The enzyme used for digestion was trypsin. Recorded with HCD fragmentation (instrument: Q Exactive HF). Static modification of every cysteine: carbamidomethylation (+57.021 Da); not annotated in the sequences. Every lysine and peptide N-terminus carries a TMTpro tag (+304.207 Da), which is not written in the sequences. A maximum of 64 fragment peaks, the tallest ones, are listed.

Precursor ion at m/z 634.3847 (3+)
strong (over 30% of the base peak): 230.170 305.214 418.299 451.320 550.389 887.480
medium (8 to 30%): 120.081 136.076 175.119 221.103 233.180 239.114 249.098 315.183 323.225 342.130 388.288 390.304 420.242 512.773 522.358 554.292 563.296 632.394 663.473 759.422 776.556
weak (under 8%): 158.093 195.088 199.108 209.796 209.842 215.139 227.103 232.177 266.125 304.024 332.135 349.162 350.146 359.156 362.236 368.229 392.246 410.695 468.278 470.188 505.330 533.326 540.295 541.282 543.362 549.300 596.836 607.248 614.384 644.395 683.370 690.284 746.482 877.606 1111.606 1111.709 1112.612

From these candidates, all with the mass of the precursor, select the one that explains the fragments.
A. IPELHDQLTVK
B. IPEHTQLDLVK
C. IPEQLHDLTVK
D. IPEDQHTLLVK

The answer is D. The b and y ion matches total 4 for A, 5 for B, 4 for C and 11 for D.

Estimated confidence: very high
Assigned peaks:
451.320 y1
550.389 y2
663.473 y3
776.556 y4
877.606 y5
418.299 b1
644.395 b3
759.422 b4
887.480 b5
512.773 b6++
563.296 b7++
554.292 b7-H2O++
390.304 a1
199.108 int. PE-CO
215.139 int. TL
221.103 int. HT-H2O
227.103 int. PE
239.114 int. HT
266.125 int. QH
342.130 int. PED
470.188 int. PEDQ
607.248 int. PEDQH
305.214 whole tag